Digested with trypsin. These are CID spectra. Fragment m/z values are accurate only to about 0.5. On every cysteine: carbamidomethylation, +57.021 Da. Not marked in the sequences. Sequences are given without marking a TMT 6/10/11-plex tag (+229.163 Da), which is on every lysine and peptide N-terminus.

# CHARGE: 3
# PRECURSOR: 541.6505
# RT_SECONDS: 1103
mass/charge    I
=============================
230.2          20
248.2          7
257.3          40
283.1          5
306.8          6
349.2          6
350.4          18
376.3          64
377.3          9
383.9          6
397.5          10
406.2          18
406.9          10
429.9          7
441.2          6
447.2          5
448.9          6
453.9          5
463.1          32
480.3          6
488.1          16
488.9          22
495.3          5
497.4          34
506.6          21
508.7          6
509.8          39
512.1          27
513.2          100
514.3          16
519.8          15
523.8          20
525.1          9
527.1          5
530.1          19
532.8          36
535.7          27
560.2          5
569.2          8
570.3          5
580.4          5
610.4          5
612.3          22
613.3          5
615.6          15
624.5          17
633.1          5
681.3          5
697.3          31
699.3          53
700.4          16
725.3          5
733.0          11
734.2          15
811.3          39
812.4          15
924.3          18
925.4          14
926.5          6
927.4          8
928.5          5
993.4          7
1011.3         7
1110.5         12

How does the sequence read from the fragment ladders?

At charge 3+, a precursor m/z of 541.6505 gives a neutral mass of 1621.930 Da.

Take water plus a proton (19.018) as the start and read the y series from the C-terminus:
y1 376.3: +357.3 = K(+229.16)
y2 513.2: +136.9 = H
y3 612.3: +99.1 = V
y4 699.3: +87.0 = S
y5 812.4: +113.1 = L/I
Subtracting the last y ion from MH+: 810.5 = an unassigned stretch

b ions, from the N-terminus, starting at a proton (1.007):
b? 441.2: +440.2 = possibly N + P, after taking off the terminal +229.16 (order not shown)
b? 512.1: +70.9 = A
b? 569.2: +57.1 = G
b? 697.3: +128.1 = Q
b? 811.3: +114.0 = N
b? 924.3: +113.0 = L/I
b? 1011.3: +87.0 = S
b? 1110.5: +99.2 = V
Gap between the last b ion and the whole peptide (MH+, less water): 494.4 = possibly H + K(+229.16) (order not shown)

That gives [440.2 Da]AGQNLSVHK; these steps do not settle the rest. Read L as L or I.

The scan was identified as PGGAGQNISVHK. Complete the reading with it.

440.2: [+229.1629]-PGG, 440.259 by calculation
The peptide's calculated mass is 1621.931 Da.

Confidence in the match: near certain, 99%
Fragment assignments:
  257.3 y2++
  306.8 y3++
  349.2 b6++
  350.4 y4++
  376.3 y1
  377.3 y1 M+1
  406.2 b7++
  406.9 y5++
  441.2 b3
  463.1 b8++
  497.4 b9-H2O++
  506.6 b9++
  512.1 b4
  513.2 y2
  514.3 y2 M+1
  535.7 parent-H2O+++
  569.2 b5
  612.3 y3
  613.3 y3 M+1
  615.6 b11-NH3++ or b11-H2O++
  624.5 b11++
  681.3 y4-H2O
  697.3 b6
  699.3 y4
  700.4 y4 M+1
  811.3 b7
  812.4 y5
  924.3 b8
  925.4 b8 M+1
  993.4 b9-H2O
  1011.3 b9
  1110.5 b10